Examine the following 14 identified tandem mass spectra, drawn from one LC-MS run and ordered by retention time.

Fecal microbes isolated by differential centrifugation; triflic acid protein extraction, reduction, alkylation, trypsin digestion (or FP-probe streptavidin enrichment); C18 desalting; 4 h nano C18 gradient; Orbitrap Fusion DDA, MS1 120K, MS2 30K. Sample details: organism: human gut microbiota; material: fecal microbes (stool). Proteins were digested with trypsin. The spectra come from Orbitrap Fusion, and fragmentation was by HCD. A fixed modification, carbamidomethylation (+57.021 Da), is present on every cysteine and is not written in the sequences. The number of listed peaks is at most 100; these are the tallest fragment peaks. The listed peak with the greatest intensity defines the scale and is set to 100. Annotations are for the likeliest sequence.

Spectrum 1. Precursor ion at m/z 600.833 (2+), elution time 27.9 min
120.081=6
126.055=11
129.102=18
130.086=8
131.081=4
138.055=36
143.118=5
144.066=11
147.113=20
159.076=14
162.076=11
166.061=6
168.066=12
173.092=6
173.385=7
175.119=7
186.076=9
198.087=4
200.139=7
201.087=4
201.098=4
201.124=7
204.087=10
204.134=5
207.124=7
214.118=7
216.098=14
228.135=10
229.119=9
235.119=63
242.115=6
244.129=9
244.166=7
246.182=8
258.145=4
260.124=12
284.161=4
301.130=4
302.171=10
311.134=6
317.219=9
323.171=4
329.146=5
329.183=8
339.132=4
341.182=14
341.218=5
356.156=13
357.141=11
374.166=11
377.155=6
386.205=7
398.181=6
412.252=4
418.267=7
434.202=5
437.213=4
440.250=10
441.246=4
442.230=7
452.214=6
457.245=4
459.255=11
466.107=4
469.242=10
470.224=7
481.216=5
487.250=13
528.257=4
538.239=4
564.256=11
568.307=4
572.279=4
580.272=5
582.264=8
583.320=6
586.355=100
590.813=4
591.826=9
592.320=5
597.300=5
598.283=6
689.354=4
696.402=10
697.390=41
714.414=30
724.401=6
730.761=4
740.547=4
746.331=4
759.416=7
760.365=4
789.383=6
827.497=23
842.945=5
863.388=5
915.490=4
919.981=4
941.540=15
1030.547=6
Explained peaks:
y1-H2O	129.102
y1-NH3	130.086
a2	131.081
y1	147.113
b2	159.076
internal-AT	173.092
internal-TN-H2O	198.087
internal-NI-CO	200.139
internal-TN	216.098
internal-NI	228.135
b3-H2O	242.115
internal-ATA	244.129
y2	246.182
b3	260.124
y3	317.219
internal-TNI	329.183
internal-PATA	341.182
b4-H2O	356.156
b4-NH3	357.141
b4	374.166
internal-GTNI	386.205
y4	418.267
internal-PATAV	440.250
a5	459.255
b5-H2O	469.242
b5-NH3	470.224
b5	487.250
y6	586.355
prec-H2O 2+	591.826
prec-NH3 2+	592.320
b6-H2O	597.300
b6-NH3	598.283
y7-H2O	696.402
y7-NH3	697.390
y7	714.414
y8	827.497
y9	941.540
Peptide matches:
- TGTNIQPATAVK (high)
Modified residues: none | Share of listed intensity explained: 53% | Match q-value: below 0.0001 | Residues whose order the peaks leave open: T1-G2, P7-A8

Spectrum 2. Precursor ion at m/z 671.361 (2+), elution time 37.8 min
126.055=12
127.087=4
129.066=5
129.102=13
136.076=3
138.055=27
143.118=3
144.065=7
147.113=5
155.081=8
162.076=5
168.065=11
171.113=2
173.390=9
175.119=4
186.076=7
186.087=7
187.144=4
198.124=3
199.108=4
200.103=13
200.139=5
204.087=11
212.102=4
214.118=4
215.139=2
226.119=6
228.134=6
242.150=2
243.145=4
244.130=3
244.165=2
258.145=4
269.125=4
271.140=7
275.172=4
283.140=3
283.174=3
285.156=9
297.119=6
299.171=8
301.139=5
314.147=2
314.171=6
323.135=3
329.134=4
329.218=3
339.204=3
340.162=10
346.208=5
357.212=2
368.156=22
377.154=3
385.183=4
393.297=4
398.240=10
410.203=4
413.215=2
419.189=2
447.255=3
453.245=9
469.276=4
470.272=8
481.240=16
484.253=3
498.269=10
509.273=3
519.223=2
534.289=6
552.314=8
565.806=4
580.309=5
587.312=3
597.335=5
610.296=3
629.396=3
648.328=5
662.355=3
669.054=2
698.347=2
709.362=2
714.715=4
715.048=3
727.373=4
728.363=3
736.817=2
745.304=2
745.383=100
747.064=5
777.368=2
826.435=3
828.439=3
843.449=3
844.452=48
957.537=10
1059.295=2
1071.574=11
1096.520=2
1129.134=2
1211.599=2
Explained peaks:
b2	129.066
y1-H2O	129.102
y1	147.113
internal-AN	186.087
b3	200.103
y2-H2O	200.139
internal-PN	212.102
internal-NI	228.134
a4	243.145
b4	271.140
internal-ANI	299.171
internal-GAAN	314.147
y4	346.208
b5-NH3	368.156
b5	385.183
internal-ANIV	398.240
y5	447.255
a6	470.272
b6-NH3	481.240
b6	498.269
y6	534.289
b7-NH3	580.309
b7	597.335
y7	648.328
prec-H2O 2+	662.355
y8-H2O	727.373
y8-NH3	728.363
y8	745.383
y9-H2O	826.435
y9	844.452
y10	957.537
y11	1071.574
Peptide matches:
- AGAANIVPNSTGAAK (high)
Modified residues: none | Share of listed intensity explained: 54% | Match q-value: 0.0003 | Residues whose order the peaks leave open: A1-G2, G12-A14

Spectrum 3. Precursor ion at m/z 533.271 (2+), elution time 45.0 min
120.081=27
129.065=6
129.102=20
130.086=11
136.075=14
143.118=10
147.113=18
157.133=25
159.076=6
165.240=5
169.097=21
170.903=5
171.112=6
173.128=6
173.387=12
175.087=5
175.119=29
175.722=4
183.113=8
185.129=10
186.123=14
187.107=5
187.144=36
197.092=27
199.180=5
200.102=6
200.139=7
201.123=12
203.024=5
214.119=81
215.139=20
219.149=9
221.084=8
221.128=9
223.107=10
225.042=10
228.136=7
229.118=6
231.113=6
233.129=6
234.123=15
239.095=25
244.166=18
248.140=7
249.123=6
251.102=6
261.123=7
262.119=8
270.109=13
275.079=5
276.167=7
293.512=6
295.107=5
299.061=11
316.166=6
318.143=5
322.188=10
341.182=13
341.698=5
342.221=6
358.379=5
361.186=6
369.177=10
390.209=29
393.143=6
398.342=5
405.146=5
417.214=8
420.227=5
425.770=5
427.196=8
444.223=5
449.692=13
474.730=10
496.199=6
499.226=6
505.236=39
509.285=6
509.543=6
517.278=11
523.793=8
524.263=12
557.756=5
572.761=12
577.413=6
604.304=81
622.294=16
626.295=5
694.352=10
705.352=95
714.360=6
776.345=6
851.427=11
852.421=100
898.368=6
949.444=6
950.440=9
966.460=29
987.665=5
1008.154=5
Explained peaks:
F immonium	120.081
internal-TV-CO	173.128
y1	175.119
internal-TV-H2O	183.113
a2	186.123
b2-NH3	197.092
internal-TV	201.123
b2	214.119
internal-FT-CO	221.128
internal-FT-H2O	231.113
internal-NF-CO	234.123
internal-FT	249.123
internal-NF	262.119
y2	276.167
b3	361.186
y3	390.209
b4-H2O	444.223
y8-H2O 2+	474.730
y4	505.236
prec-H2O 2+	524.263
y5	604.304
y6	705.352
y7	852.421
y8-NH3	949.444
y8	966.460
Peptide matches:
- VNFTVDNTR (high)
Modified residues: none | Share of listed intensity explained: 50% | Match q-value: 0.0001 | Residues whose order the peaks leave open: none

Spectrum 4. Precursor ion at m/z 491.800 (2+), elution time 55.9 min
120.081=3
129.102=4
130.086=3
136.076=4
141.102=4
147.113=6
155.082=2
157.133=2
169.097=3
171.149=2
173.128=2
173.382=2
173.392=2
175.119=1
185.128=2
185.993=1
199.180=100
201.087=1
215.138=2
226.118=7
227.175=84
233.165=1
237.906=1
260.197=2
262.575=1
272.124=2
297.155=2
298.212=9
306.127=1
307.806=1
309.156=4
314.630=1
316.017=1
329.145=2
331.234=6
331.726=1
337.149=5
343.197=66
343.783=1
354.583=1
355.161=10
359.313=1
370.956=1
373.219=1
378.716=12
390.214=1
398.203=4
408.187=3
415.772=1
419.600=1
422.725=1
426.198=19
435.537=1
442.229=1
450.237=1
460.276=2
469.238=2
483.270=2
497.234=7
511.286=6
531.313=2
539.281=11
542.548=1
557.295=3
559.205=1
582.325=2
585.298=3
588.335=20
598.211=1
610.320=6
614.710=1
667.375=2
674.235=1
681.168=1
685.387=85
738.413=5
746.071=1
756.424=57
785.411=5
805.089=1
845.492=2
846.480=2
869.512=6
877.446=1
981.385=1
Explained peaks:
y1-H2O	129.102
y1-NH3	130.086
internal-AP-CO	141.102
y1	147.113
internal-PG	155.082
internal-LA-CO	157.133
internal-AP	169.097
internal-LA	185.128
a2	199.180
internal-AE	201.087
internal-APG	226.118
b2	227.175
y2	260.197
internal-AEA	272.124
internal-APGA	297.155
b3	298.212
internal-GAEA	329.145
y3	331.234
y7 2+	343.197
internal-PGAE	355.161
y8 2+	378.716
internal-PGAEA	426.198
y4	460.276
y5	531.313
internal-PGAEAI	539.281
y6	588.335
y7-H2O	667.375
y7	685.387
y8-H2O	738.413
y8	756.424
y9	869.512
Peptide matches:
- LLAPGAEAIK (high)
Modified residues: none | Share of listed intensity explained: 83% | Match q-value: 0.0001 | Residues whose order the peaks leave open: none

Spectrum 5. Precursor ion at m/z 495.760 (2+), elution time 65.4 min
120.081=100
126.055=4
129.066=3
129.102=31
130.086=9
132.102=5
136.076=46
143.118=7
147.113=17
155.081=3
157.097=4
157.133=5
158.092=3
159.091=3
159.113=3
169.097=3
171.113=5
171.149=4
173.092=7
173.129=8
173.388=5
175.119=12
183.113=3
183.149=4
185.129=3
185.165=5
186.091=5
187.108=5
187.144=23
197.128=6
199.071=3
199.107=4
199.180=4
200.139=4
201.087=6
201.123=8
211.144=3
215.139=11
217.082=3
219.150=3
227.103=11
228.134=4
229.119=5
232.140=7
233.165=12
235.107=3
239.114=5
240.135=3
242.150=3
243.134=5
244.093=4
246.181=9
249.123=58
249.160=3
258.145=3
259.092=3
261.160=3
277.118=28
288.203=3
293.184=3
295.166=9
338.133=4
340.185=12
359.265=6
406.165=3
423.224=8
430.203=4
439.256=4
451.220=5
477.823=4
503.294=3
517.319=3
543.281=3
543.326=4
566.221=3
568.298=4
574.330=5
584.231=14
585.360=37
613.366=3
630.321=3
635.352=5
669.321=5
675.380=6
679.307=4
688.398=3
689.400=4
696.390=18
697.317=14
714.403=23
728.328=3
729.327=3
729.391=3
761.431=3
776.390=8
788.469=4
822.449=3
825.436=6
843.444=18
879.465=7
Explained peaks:
F immonium	120.081
y1-H2O	129.102
y1-NH3	130.086
y1	147.113
y2	246.181
a2	249.123
b2	277.118
y5 2+	293.184
internal-PEI	340.185
y3	359.265
b3	406.165
internal-PEIV	439.256
y5	585.360
y6-H2O	696.390
y6	714.403
y7-H2O	825.436
y7	843.444
Peptide matches:
- FEEPEIVK (high)
Modified residues: none | Share of listed intensity explained: 46% | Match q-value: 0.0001 | Residues whose order the peaks leave open: P4-E5

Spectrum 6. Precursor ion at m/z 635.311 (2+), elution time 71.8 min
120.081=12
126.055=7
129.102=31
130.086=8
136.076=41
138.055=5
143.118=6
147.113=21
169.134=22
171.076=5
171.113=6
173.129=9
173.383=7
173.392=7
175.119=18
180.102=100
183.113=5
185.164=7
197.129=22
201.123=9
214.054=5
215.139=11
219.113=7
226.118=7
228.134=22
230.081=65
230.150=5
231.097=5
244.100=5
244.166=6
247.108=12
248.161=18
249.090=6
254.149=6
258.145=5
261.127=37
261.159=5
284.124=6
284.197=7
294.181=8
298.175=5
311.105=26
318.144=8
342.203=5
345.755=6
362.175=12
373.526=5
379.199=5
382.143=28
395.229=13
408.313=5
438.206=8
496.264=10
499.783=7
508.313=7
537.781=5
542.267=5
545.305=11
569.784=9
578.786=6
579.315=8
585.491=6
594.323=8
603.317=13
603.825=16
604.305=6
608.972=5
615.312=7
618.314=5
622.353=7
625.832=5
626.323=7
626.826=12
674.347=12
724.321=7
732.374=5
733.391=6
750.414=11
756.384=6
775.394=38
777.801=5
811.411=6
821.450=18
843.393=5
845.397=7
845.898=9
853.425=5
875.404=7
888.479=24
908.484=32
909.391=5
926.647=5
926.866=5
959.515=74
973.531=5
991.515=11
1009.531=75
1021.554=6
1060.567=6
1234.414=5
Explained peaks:
Y immonium	136.076
y1	175.119
b2-CH4SO	247.108
b2	311.105
b3-CH4SO	318.144
y6-H2O 2+	379.199
b3	382.143
y4	545.305
y5	674.347
y6	775.394
y7	888.479
y8	959.515
Peptide matches:
- YM[Oxidation]ALTELQER (high)
Modified residues: oxidation on M2 | Share of listed intensity explained: 23% | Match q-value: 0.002 | Residues whose order the peaks leave open: Y1-M2, L7-E9
Apparently also in the isolation window: LM[Oxidation]TSAQNLFTK (2+, m/z 635.33): y1 147.113, y2 248.161, b2 261.127, b3 362.175, y3 395.229, y4 508.313, y5 622.353, y6 750.414, y7 821.450, y8 908.484, y9 1009.531

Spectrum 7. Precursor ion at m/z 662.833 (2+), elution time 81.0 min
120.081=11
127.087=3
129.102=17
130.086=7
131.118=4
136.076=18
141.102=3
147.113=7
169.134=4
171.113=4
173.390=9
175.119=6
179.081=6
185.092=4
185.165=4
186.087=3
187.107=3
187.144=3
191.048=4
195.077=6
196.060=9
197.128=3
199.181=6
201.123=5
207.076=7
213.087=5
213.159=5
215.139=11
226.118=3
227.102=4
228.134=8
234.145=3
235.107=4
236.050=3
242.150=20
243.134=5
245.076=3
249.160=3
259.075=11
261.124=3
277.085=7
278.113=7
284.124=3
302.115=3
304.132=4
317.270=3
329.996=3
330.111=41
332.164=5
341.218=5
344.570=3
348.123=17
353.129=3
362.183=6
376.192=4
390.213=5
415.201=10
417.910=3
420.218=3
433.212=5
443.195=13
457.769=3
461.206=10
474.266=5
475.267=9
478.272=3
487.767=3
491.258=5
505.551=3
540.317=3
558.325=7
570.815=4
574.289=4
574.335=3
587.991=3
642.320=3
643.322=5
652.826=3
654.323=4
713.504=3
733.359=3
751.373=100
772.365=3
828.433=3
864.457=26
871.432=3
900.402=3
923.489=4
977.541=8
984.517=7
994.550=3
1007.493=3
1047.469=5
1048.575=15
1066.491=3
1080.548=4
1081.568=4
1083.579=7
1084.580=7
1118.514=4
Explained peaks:
Y immonium	136.076
y1	175.119
b2-CH4SO	213.087
internal-YA	235.107
b2-H2O	259.075
internal-PY	261.124
b2	277.085
b3-CH4SO	284.124
b3-H2O	330.111
internal-M[Oxidation]AL	332.164
b3	348.123
y7 2+	376.192
y4	420.218
a4	433.212
b4-H2O	443.195
b4	461.206
y5	491.258
b5	574.289
y6	654.323
y7-H2O	733.359
y7	751.373
y8	864.457
y9	977.541
y10	1048.575
Peptide matches:
- EM[Oxidation]ALLPYATSGR (high)
Modified residues: oxidation on M2 | Share of listed intensity explained: 46% | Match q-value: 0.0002 | Residues whose order the peaks leave open: E1-M2, T9-G11

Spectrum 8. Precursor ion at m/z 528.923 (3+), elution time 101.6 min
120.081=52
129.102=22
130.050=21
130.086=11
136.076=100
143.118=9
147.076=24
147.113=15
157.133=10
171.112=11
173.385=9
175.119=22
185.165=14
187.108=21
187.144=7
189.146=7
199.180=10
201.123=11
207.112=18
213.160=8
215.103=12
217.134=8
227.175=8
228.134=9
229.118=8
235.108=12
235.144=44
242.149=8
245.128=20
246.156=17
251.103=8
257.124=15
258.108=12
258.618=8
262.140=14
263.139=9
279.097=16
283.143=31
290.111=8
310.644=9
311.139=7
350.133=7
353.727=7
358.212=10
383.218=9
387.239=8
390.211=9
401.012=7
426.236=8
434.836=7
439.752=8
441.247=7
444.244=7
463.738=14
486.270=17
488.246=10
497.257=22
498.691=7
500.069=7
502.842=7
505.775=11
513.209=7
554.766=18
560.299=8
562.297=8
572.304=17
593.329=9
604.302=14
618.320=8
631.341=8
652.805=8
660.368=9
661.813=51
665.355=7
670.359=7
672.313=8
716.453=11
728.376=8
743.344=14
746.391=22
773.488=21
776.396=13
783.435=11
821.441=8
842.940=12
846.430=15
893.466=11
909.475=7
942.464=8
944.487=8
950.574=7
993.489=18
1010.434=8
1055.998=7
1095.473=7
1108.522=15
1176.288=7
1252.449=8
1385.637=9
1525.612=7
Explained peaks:
F immonium	120.081
Y immonium	136.076
y1	175.119
a2	235.144
b2-H2O	245.128
y2	246.156
b2	263.139
y4-NH3	486.270
y8-H2O 2+	488.246
y8 2+	497.257
y9 2+	554.766
y10 2+	604.302
y5	618.320
y11-H2O 2+	652.805
y11 2+	661.813
y12 2+	743.344
y7	846.430
y8	993.489
y9	1108.522
Peptide matches:
- VYDVDFDLDKEAR (high)
Modified residues: none | Share of listed intensity explained: 36% | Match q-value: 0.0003 | Residues whose order the peaks leave open: D7-L8, D9-E11

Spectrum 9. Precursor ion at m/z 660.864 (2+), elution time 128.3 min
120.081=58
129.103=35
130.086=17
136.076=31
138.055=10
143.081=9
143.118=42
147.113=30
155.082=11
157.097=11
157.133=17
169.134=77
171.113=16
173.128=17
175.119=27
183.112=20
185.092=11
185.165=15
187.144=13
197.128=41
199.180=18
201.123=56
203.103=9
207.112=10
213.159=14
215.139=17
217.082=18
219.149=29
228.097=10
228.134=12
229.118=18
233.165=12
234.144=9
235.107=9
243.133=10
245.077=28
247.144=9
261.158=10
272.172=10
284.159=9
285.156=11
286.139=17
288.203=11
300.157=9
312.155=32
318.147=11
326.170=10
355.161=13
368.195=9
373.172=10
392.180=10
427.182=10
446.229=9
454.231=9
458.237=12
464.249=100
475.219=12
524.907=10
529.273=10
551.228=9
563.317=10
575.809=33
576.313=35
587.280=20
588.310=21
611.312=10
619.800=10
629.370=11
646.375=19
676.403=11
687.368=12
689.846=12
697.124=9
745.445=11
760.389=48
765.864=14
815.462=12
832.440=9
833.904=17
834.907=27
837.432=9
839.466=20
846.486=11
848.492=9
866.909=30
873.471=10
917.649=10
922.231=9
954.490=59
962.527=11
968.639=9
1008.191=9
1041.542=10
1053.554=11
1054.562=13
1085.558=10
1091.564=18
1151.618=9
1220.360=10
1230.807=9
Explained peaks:
y1-H2O	129.103
y1-NH3	130.086
Y immonium	136.076
a2	143.118
y1	147.113
b2	171.113
internal-PVD	312.155
internal-DYL	392.180
y4	464.249
internal-PVDY	475.219
y5	563.317
y10 2+	575.809
y10 2+ M+1	576.313
y6	676.403
internal-PVDYLV	687.368
y7	839.466
y8	954.490
y9	1053.554
y9 M+1	1054.562
Peptide matches:
- AVPVDYLVPGYK (high)
Modified residues: none | Share of listed intensity explained: 30% | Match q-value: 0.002 | Residues whose order the peaks leave open: A1-V2, P9-Y11

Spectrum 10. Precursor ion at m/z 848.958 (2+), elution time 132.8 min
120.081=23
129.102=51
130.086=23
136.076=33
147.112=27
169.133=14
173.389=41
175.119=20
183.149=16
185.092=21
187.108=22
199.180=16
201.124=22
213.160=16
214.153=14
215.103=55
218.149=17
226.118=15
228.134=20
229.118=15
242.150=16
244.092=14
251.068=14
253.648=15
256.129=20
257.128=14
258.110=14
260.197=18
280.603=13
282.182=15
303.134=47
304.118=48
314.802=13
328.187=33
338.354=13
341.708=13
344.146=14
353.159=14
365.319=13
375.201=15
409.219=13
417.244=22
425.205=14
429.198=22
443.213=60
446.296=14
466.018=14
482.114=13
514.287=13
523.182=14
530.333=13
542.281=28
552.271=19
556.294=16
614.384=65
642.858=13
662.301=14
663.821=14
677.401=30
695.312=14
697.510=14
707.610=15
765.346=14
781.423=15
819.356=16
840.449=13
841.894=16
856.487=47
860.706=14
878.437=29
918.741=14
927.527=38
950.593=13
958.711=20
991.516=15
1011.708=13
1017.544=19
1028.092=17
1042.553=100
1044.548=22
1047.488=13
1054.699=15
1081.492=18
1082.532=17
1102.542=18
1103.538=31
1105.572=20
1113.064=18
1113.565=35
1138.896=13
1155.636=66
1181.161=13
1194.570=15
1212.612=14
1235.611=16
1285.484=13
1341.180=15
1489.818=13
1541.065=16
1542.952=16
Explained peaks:
y1-H2O	129.102
y1-NH3	130.086
y1	147.112
a2	187.108
b2	215.103
internal-DAG	244.092
internal-PAS	256.129
y2	260.197
b3	328.187
internal-DID	344.146
b4-H2O	425.205
b4	443.213
y4	446.296
a5	514.287
b5	542.281
y6	614.384
prec-NH3 2+	840.449
y9	856.487
y10	927.527
y11	1042.553
y12	1155.636
Peptide matches:
- VDIDVIDAGGQPASVIK (high)
Modified residues: none | Share of listed intensity explained: 34% | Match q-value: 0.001 | Residues whose order the peaks leave open: V1-D2, G9-Q11, P12-A13, S14-V15

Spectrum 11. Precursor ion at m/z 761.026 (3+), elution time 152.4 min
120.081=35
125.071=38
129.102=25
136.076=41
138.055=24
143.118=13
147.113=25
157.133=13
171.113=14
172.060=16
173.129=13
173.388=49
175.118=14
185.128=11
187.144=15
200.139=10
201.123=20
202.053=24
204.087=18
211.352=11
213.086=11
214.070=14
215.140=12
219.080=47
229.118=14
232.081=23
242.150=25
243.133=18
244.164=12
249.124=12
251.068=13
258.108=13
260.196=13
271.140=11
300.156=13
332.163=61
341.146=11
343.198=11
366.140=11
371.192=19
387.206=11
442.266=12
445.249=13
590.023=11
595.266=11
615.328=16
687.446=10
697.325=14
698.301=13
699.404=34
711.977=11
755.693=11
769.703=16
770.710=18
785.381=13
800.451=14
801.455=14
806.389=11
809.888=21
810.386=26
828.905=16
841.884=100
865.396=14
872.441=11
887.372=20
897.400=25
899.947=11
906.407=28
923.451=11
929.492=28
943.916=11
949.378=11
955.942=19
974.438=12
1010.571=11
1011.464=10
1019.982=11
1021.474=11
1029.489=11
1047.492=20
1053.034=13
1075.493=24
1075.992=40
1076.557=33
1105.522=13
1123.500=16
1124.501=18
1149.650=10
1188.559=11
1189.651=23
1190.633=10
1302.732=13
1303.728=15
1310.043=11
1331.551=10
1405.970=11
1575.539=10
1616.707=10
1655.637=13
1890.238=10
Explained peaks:
F immonium	120.081
Y immonium	136.076
y1	175.118
b3	242.150
internal-GLE	300.156
a4	343.198
b4	371.192
y4	595.266
internal-PFESVH	697.325
y13-CH4SO 2+	809.888
y13-CH4SO 2+ M+1	810.386
y13 2+	841.884
y6	887.372
y14-H2O 2+	897.400
y14 2+	906.407
y15 2+	955.942
y16-H2O 2+	1011.464
y18 2+	1105.522
y8	1123.500
y8 M+1	1124.501
Peptide matches:
- AGLEVEPFESVHVYELM[Oxidation]CR (high)
Modified residues: oxidation on M17 | Share of listed intensity explained: 27% | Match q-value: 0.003 | Residues whose order the peaks leave open: G2-L3, P7-V11, H12-V13, Y14-E15, L16-C18
Apparently also in the isolation window: AM[Oxidation]LLFETPQDVLK (2+, m/z 760.90): y1 147.113, b2 219.080, y2 260.196, b3 332.163, b4 445.249, y6 699.404, y7 800.451, y8 929.492, y9 1076.557, y10 1189.651, y11 1302.732

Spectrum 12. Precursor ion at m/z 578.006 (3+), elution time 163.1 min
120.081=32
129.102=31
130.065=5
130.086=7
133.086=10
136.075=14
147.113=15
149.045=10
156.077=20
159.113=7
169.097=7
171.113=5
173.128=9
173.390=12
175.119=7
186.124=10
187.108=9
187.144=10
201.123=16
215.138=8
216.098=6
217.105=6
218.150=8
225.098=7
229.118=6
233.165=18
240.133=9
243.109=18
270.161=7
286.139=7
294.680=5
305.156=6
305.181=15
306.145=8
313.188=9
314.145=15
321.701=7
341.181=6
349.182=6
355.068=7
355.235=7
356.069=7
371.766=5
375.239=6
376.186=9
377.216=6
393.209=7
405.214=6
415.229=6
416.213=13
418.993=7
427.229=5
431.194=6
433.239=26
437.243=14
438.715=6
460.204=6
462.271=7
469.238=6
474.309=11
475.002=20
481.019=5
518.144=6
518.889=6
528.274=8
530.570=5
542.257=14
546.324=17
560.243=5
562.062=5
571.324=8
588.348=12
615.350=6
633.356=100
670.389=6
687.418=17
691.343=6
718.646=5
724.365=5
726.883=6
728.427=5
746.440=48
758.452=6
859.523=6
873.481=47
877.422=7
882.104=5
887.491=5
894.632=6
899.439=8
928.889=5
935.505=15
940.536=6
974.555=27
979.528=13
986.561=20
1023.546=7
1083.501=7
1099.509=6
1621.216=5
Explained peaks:
F immonium	120.081
y1-H2O	129.102
y1-NH3	130.086
y1	147.113
internal-VA	171.113
y2-NH3	201.123
internal-QS	216.098
y2	218.150
internal-DL	229.118
internal-VAD	286.139
b5 2+	294.680
y3	305.181
internal-VVN	313.188
b3	375.239
y4-H2O	415.229
y4-NH3	416.213
y4	433.239
b8 2+	437.243
b4	474.309
y5	546.324
b5-NH3	571.324
b5	588.348
y6-H2O	615.350
y6	633.356
b6-NH3	670.389
b6	687.418
y7-H2O	728.427
y7	746.440
b7	758.452
y8	859.523
b8	873.481
y9	974.555
b9	986.561
Peptide matches:
- FKVVNVADLLSLQSAK (high)
Modified residues: none | Share of listed intensity explained: 51% | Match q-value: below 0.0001 | Residues whose order the peaks leave open: F1-V3

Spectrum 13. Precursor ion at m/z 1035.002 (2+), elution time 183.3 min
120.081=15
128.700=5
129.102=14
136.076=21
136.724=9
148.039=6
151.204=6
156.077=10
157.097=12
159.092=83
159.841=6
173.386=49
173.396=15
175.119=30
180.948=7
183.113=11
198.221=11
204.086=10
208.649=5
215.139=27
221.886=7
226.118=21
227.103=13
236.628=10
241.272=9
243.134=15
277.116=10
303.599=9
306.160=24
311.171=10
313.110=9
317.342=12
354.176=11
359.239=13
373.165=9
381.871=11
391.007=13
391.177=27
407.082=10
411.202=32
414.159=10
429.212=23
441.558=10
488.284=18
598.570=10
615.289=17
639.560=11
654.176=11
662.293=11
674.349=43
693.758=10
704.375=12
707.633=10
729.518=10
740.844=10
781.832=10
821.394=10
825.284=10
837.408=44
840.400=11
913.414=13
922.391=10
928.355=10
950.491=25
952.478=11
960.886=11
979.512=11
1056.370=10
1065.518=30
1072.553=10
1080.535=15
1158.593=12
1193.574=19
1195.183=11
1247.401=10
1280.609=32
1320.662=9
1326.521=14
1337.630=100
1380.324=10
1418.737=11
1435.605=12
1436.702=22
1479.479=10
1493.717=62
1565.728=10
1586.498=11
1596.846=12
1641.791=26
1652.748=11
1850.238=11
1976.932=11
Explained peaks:
F immonium	120.081
internal-GV-CO	129.102
Y immonium	136.076
internal-GV	157.097
W immonium	159.092
y1	175.119
a2	215.139
b2	243.134
y3	359.239
internal-WFG	391.177
b3-H2O	411.202
b3	429.212
y4	488.284
b5-H2O	615.289
y6	674.349
y7	837.408
y8	950.491
y9	1065.518
y10	1193.574
y11	1280.609
y12	1337.630
y13	1436.702
y14	1493.717
Peptide matches:
- EIWFGVGSQDLYGEEALR (high)
Modified residues: none | Share of listed intensity explained: 48% | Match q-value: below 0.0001 | Residues whose order the peaks leave open: E1-I2, G13-E14, A16-L17

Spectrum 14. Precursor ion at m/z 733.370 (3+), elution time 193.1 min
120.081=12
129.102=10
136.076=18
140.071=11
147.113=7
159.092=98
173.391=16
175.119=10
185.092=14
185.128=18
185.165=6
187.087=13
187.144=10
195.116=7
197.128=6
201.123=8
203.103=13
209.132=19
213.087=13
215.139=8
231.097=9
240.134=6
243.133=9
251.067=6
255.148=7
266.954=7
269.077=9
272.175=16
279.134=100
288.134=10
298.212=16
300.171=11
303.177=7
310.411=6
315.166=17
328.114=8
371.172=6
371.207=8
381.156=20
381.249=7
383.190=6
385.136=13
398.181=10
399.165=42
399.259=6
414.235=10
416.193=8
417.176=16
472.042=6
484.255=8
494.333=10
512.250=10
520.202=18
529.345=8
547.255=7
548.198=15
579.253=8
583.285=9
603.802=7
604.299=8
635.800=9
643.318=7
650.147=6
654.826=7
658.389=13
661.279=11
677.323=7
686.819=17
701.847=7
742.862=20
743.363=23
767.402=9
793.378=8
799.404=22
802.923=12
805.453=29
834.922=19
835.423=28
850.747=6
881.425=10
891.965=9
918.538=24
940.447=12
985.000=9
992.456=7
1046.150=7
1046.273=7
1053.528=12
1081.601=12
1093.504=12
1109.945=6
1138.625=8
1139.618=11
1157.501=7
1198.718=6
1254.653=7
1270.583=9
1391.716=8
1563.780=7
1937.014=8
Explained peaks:
Y immonium	136.076
W immonium	159.092
a2	203.103
b2-H2O	213.087
b2	231.097
y2	279.134
internal-LAL	298.212
internal-WLA	371.207
y3-H2O	398.181
b3-H2O	399.165
internal-ALLT	399.259
y3	416.193
b3	417.176
b4-H2O	512.250
y9-CH4SO 2+	547.255
y9 2+	579.253
b5-H2O	583.285
y10 2+	635.800
y5	643.318
y12 2+	742.862
y12 2+ M+1	743.363
y13-CH4SO 2+	767.402
y13 2+	799.404
y7	881.425
b15 2+	891.965
y8-H2O	992.456
y9-CH4SO	1093.504
y9	1157.501
y10	1270.583
Peptide matches:
- ETWLALLTIM[Oxidation]EHTLNHPY (high)
Modified residues: oxidation on M10 | Share of listed intensity explained: 42% | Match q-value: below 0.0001 | Residues whose order the peaks leave open: E1-T2, L4-A5, L7-T8, M10-E11, H12-T13, L14-N15, P17-Y18